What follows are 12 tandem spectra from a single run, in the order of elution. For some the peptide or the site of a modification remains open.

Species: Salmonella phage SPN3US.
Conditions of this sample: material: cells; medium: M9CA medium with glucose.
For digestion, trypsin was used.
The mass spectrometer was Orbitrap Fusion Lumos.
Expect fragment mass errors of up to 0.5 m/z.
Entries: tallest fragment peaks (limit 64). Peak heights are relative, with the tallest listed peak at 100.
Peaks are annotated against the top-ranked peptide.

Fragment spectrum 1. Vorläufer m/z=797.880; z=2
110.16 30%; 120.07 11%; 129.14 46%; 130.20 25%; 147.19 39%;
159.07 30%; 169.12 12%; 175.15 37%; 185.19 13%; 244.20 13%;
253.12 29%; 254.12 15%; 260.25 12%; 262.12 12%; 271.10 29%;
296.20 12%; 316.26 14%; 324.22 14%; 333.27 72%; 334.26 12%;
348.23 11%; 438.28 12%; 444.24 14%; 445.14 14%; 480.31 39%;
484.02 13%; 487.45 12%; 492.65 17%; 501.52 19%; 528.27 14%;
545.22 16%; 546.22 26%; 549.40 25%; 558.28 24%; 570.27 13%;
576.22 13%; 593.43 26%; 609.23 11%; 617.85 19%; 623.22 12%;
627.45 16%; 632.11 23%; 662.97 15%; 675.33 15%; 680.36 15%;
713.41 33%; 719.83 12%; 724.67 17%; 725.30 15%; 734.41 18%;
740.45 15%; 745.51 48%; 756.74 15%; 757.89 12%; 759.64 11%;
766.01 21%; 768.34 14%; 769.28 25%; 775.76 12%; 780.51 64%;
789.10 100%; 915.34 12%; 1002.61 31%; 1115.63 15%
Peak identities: {"110.16": "imm(H)", "120.07": "imm(F)", "129.14": "a1", "147.19": "y1", "159.07": "imm(W)", "253.12": "b2-18", "271.10": "b2", "316.26": "y2-17", "324.22": "b3-18", "333.27": "y2", "438.28": "b5-18", "480.31": "y3", "576.22": "b6-17", "593.43": "y4", "627.45": "y11^2+", "662.97": "y12^2+", "680.36": "y5", "789.10": "precursor-18^2+", "915.34": "b9", "1002.61": "y8", "1115.63": "b11"}
Likeliest peptide: [+42.0106]-NNAGGHANHSLFWK
Chance of being right: 65%

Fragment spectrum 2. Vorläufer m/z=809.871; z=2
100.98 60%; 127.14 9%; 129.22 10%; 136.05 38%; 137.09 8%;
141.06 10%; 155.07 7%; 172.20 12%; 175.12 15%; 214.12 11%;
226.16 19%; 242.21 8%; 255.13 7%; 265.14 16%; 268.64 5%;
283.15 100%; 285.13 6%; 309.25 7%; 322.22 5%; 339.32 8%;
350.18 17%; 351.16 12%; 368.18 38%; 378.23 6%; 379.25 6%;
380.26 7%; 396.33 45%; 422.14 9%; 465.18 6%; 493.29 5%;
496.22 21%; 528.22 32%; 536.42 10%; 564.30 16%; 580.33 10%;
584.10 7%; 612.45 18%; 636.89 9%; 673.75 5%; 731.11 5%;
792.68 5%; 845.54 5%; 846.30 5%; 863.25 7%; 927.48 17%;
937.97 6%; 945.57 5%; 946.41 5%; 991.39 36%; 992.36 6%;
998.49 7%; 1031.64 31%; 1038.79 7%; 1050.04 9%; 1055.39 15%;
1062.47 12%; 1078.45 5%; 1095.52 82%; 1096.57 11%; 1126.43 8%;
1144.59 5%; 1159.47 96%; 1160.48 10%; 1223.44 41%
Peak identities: {"127.14": "a2", "155.07": "b2", "175.12": "y1", "255.13": "a3", "265.14": "b3-18", "283.15": "b3", "368.18": "a4", "378.23": "b4-18", "379.25": "b4-17", "396.33": "b4", "465.18": "a5", "493.29": "b5", "528.22": "y8^2+", "536.42": "a6", "564.30": "b6", "612.45": "y10^2+", "1055.39": "y8", "1126.43": "y9", "1223.44": "y10"}
Likeliest peptide: GPQLPAPNM[+31.9898]LM[+15.9949]MDR
Chance of being right: 40%
Alternatives: GPQLPAPNM[+31.9898]LMM[+15.9949]DR, 25%; GPQLPAPNMLM[+15.9949]M[+31.9898]DR, 20%

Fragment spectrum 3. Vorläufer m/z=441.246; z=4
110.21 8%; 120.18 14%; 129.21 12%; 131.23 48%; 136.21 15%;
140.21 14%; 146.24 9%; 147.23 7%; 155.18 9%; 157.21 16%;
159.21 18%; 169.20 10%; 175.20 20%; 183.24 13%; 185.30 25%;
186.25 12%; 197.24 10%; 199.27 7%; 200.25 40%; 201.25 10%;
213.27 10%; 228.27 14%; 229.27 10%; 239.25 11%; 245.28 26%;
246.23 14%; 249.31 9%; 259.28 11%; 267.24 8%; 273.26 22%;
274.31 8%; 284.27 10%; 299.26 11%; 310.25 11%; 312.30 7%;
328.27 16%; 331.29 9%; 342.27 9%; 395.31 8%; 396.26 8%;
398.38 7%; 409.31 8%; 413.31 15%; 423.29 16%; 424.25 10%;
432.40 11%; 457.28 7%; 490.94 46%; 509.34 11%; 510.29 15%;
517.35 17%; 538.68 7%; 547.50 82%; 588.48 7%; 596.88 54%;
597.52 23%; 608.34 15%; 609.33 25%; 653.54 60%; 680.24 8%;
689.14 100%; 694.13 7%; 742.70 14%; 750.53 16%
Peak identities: {"131.23": "a2", "136.21": "imm(Y)", "159.21": "b2", "175.20": "y1", "245.28": "a3", "273.26": "b3", "331.29": "y2", "398.38": "y9^3+", "457.28": "b5", "490.94": "y7^2+", "517.35": "y4", "547.50": "y8^2+", "596.88": "y9^2+", "653.54": "y10^2+", "689.14": "y11^2+"}
Likeliest peptide: SANIALVLYK[+57.0215]DGERR
Chance of being right: 75%

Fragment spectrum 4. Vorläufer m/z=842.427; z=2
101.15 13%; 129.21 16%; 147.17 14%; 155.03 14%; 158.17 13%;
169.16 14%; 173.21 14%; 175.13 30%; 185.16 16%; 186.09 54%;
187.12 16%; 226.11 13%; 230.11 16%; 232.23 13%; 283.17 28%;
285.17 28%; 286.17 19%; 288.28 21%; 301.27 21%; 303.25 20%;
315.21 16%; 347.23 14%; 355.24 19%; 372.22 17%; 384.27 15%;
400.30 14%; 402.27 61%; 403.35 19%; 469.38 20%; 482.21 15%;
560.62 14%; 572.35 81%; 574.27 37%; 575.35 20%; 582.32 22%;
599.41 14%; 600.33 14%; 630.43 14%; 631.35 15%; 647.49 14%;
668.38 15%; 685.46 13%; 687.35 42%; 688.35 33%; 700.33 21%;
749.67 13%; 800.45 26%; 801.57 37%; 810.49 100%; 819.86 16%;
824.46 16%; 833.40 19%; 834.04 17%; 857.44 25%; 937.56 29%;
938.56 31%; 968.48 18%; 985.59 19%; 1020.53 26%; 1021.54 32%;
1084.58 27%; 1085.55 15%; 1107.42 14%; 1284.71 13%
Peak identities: {"158.17": "a2 or y1-17", "169.16": "b2-17", "175.13": "y1", "186.09": "b2", "232.23": "y2", "285.17": "b3", "303.25": "y3", "355.24": "b4-17", "372.22": "b4", "384.27": "y4-18", "402.27": "y4", "403.35": "y4 13C", "469.38": "y9^2+", "572.35": "a6", "574.27": "y6", "582.32": "b6-18", "600.33": "b6", "687.35": "y7", "700.33": "y13^2+", "800.45": "y8", "833.40": "precursor-18^2+", "937.56": "y9", "1084.58": "y10", "1085.55": "y10 13C"}
Likeliest peptide: ANVSQ[+0.9840]VM[+15.9949]HIIGDVAGR
Chance of being right: 60%

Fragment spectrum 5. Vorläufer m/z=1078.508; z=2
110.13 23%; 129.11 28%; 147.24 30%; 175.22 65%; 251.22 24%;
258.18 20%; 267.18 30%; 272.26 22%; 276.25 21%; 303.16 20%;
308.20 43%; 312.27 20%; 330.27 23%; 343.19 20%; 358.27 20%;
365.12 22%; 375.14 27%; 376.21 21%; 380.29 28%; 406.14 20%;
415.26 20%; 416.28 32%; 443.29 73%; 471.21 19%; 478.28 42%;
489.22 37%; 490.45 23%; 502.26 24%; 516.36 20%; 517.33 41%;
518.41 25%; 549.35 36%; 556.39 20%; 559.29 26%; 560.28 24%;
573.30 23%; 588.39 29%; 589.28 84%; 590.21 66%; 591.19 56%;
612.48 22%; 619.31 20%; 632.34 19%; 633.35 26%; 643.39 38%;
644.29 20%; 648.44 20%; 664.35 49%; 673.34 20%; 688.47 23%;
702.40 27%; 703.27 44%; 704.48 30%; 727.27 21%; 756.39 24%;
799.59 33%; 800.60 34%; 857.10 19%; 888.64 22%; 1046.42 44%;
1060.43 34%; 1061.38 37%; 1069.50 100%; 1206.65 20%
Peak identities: {"175.22": "y1", "272.26": "y2-17", "308.20": "b2", "365.12": "b3", "443.29": "y4", "478.28": "b4", "549.35": "b5", "556.39": "y5", "643.39": "y6", "644.29": "y6 13C", "664.35": "b6", "756.39": "y7", "1069.50": "precursor-18^2+"}
Likeliest peptide: IH[+57.0215]GLADC[+57.0215]MQGEMISLPGNR
Chance of being right: 60%
Alternatives: [+57.0215]-IHGLADC[+57.0215]MQGEMISLPGNR, 10%

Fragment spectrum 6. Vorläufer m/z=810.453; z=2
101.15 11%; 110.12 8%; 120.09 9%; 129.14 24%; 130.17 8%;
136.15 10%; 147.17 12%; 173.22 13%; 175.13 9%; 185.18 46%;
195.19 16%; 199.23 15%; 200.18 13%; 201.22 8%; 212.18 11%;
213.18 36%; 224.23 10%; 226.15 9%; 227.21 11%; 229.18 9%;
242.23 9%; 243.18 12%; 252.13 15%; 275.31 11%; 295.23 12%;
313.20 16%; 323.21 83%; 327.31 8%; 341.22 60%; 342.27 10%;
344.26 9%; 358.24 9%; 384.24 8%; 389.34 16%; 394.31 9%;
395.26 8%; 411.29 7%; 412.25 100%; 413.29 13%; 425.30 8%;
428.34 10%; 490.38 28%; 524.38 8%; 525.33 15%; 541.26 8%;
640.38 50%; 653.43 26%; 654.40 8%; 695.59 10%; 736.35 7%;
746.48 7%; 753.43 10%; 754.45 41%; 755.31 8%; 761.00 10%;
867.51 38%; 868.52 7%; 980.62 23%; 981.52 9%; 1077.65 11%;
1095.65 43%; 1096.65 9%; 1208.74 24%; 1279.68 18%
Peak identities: {"129.14": "y1-18", "136.15": "imm(Y)", "147.17": "y1", "185.18": "a2", "195.19": "b2-18", "213.18": "b2", "275.31": "y2", "313.20": "a3", "323.21": "b3-18", "341.22": "b3", "384.24": "a4", "389.34": "y3", "394.31": "b4-18", "412.25": "b4", "413.29": "b4 13C", "425.30": "y7-18^2+", "490.38": "y4", "525.33": "b5", "640.38": "b6", "653.43": "y5", "654.40": "y5 13C", "695.59": "y12-18^2+", "753.43": "b7", "754.45": "y6", "755.31": "y6 13C", "867.51": "y7", "868.52": "y7 13C", "980.62": "y8", "981.52": "y8 13C", "1077.65": "y9-18", "1095.65": "y9", "1096.65": "y9 13C", "1208.74": "y10", "1279.68": "y11"}
Likeliest peptide: [+26.0157]-VSQALDILTYTNKK
Chance of being right: 85%
PTMs: an acetaldehyde adduct on the N-terminus
Theoretical neutral mass: 1618.8930 Da
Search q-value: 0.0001

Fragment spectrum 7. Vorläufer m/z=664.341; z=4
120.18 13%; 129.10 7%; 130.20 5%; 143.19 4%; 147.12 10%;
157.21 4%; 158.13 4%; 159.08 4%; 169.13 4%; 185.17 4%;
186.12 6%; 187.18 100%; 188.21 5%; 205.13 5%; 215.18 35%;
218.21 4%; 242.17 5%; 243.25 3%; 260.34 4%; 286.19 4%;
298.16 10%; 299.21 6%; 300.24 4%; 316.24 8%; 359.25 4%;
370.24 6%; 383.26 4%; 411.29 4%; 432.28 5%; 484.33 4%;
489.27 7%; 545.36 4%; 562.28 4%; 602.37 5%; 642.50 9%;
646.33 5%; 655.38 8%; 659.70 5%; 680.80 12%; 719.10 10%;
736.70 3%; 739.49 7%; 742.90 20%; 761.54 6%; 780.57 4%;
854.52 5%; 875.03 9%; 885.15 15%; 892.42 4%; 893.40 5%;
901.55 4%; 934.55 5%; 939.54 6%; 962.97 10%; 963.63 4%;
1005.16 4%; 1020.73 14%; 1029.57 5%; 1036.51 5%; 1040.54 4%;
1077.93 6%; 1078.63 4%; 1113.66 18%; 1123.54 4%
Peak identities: {"129.10": "y1-18", "147.12": "y1", "187.18": "a2", "215.18": "b2", "218.21": "y2", "298.16": "b3-18", "316.24": "b3", "370.24": "y7^2+", "411.29": "b4-18", "432.28": "y4", "489.27": "y5", "602.37": "y6", "642.50": "y18^3+", "680.80": "y19^3+", "719.10": "y20^3+", "739.49": "y7", "742.90": "y21^3+", "854.52": "y8", "885.15": "y16^2+", "934.55": "y17^2+", "962.97": "y18^2+", "1020.73": "y19^2+", "1113.66": "y21^2+"}
Likeliest peptide: TLTIADN[+0.9840]GVGMNRDEVIDHLGTIAK
Chance of being right: 95%
PTMs: deamidation on N7
Theoretical neutral mass: 2653.3381 Da
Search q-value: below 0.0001

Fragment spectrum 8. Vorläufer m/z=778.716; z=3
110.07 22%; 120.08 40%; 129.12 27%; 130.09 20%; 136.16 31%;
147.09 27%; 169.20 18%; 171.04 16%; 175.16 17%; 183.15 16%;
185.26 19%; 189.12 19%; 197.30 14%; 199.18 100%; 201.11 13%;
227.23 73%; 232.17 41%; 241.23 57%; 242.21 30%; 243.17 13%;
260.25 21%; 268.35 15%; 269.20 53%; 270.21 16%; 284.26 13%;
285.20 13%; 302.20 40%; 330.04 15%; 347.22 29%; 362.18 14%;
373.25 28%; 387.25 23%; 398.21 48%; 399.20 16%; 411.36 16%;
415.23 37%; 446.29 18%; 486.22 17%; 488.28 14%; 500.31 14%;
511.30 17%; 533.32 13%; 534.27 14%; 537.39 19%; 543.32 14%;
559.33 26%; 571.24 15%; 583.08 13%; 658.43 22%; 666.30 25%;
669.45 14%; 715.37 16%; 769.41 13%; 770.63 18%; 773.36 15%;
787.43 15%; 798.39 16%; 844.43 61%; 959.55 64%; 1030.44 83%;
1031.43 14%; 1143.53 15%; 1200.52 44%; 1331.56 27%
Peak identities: {"110.07": "imm(H)", "120.08": "imm(F)", "129.12": "y1-18", "136.16": "imm(Y)", "147.09": "y1", "241.23": "a2", "260.25": "y2", "269.20": "b2", "373.25": "y3", "398.21": "b3", "399.20": "b3 13C", "511.30": "b4", "533.32": "b8^2+", "798.39": "y6"}
Likeliest peptide: [+26.0157]-LEEIQEC[+57.0215]HLVSGDFDYLLK
Chance of being right: 90%
PTMs: an acetaldehyde adduct on the N-terminus and carbamidomethylation on C7
Theoretical neutral mass: 2333.1249 Da
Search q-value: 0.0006

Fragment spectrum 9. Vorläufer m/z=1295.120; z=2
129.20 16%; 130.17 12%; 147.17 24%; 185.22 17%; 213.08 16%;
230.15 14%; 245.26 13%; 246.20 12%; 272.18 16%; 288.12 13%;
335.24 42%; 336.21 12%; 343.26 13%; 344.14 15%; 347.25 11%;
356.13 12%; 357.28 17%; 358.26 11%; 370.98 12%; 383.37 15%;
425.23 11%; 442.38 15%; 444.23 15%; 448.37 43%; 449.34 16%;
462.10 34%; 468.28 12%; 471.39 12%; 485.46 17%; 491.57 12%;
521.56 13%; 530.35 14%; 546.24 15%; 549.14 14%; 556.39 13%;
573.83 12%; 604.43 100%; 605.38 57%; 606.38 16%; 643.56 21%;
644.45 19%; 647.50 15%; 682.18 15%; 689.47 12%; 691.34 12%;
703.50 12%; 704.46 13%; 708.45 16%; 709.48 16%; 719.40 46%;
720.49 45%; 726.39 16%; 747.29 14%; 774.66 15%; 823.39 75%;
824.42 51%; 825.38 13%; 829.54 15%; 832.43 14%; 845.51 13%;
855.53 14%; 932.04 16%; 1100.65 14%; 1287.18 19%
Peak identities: {"129.20": "y1-18", "147.17": "y1", "272.18": "b2", "335.24": "y3", "444.23": "b4", "448.37": "y4", "449.34": "y4 13C", "530.35": "y5-17", "604.43": "y6", "691.34": "b6-17", "708.45": "b6", "719.40": "y7", "823.39": "b7", "824.42": "b7 13C", "832.43": "y8", "855.53": "y16^2+"}
Likeliest peptide: DRGDTYN[+0.9840]GQFFTSGPLIDGVLGMK
Chance of being right: 85%
PTMs: deamidation on N7
Theoretical neutral mass: 2588.2217 Da

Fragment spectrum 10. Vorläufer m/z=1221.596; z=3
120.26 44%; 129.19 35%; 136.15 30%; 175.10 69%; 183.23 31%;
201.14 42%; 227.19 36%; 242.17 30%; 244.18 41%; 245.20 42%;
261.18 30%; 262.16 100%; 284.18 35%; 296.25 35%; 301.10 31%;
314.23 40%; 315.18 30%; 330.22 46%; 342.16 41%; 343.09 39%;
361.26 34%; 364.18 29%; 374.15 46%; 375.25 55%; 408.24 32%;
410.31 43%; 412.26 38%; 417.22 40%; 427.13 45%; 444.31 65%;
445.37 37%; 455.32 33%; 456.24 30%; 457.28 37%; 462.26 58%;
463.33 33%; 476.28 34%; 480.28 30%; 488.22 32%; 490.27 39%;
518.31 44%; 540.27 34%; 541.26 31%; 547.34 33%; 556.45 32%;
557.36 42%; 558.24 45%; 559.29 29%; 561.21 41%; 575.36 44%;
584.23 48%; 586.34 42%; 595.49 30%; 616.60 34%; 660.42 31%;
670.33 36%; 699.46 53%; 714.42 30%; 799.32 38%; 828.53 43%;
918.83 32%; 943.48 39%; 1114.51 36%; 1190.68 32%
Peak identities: {"175.10": "y1", "244.18": "b2-18", "262.16": "b2", "361.26": "y2", "375.25": "b3", "444.31": "b4-18", "462.26": "b4", "490.27": "y3", "557.36": "b5-18", "575.36": "b5", "714.42": "y5", "1114.51": "y9"}
Likeliest peptide: FNLSILPEDIEDNPIDGQTHTVVAVETSHEWR at M+1
Chance of being right: 85%
PTMs: none
Theoretical neutral mass: 3660.7696 Da
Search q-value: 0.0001
Organism: Salmonella phage

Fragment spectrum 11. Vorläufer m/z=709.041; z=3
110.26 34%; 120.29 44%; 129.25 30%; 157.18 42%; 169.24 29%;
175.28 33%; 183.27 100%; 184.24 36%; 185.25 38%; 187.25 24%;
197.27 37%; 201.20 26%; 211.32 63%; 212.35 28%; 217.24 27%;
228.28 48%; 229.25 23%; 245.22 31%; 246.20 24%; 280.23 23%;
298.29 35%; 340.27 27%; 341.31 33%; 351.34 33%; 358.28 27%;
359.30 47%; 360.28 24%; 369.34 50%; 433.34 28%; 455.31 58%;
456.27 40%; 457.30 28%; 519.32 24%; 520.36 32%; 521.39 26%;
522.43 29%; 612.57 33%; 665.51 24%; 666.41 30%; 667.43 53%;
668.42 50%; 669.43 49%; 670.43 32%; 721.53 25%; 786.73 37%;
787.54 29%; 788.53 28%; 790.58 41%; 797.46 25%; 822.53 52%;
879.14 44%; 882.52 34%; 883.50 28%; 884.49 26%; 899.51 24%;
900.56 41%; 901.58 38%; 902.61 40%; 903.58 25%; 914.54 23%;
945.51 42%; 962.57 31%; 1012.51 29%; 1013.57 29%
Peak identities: {"110.26": "imm(H)", "157.18": "y1-18", "169.24": "a2", "175.28": "y1", "197.27": "b2", "280.23": "b3-18", "298.29": "b3", "369.34": "b4", "721.53": "y13^2+", "822.53": "y15^2+", "879.14": "y16^2+", "914.54": "y17^2+"}
Likeliest peptide: [+26.0157]-LGTALAMAVDHEIGM[+15.9949]VSLVR
Chance of being right: 35%

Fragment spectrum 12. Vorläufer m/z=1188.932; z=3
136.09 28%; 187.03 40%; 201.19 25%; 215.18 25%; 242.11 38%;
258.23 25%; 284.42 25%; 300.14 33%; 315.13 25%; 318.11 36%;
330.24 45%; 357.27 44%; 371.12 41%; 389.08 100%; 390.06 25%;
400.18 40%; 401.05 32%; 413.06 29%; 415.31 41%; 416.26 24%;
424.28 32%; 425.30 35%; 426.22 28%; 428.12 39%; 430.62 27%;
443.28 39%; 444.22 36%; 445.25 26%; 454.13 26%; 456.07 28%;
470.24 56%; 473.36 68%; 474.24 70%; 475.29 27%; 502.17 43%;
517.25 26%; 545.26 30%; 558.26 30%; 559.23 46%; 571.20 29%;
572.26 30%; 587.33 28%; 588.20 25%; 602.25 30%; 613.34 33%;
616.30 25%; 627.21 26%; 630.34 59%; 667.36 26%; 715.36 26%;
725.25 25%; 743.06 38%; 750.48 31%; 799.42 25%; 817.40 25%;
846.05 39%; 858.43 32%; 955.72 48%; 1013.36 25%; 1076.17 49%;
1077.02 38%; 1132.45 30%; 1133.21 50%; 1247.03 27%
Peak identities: {"187.03": "b2", "371.12": "b4-18", "389.08": "b4", "390.06": "b4 13C", "473.36": "y4", "502.17": "b5", "559.23": "b6", "587.33": "y5", "602.25": "a7", "630.34": "b7", "715.36": "a8", "725.25": "b8-18", "799.42": "y7-18", "817.40": "y7", "846.05": "y15^2+", "858.43": "b9", "1013.36": "y9", "1076.17": "y20^2+", "1132.45": "y21^2+", "1247.03": "y23^2+"}
Likeliest peptide: ADSDIGALDLTLDIGNAAFSTVFSRPVTENPTQK at M+1
Chance of being right: 35%